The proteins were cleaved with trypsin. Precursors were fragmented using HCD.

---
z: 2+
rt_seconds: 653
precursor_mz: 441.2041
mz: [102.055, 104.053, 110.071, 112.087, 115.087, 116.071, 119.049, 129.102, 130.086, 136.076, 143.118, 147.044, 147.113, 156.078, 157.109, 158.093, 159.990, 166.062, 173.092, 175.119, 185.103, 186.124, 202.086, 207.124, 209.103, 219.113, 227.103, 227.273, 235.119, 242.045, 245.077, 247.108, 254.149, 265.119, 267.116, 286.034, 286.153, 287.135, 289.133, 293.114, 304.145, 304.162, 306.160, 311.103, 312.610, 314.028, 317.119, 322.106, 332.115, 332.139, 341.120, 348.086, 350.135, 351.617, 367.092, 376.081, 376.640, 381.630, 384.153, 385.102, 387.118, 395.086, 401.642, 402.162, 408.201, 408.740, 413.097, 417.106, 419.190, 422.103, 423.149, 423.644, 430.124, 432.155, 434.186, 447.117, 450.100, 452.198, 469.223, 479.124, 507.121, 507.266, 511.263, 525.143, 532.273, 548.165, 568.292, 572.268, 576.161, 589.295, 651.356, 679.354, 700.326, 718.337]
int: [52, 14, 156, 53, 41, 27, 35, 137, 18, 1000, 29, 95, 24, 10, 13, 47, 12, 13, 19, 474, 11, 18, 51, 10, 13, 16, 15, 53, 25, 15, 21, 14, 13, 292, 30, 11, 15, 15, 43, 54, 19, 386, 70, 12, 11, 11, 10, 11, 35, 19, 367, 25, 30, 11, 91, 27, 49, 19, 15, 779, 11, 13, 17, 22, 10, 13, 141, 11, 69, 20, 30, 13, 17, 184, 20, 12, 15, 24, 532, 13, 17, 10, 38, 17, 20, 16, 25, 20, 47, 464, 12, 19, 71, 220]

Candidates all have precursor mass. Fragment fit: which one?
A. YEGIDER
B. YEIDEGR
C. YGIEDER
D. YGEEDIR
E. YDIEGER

Choice A, YEGIDER.

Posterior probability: 99%
Interpreted peaks: 175.119 is y1, 304.162 is y2, 419.190 is y3, 532.273 is y4, 589.295 is y5, 718.337 is y6, 293.114 is b2, 350.135 is b3, 157.109 is y1-H2O, 158.093 is y1-NH3, 286.153 is y2-H2O, 287.135 is y2-NH3, 402.162 is y3-NH3, 572.268 is y5-NH3, 700.326 is y6-H2O, 265.119 is a2, 245.077 is int. DE, 102.055 is E immonium, 112.087 is R-NH3 immonium, 136.076 is Y immonium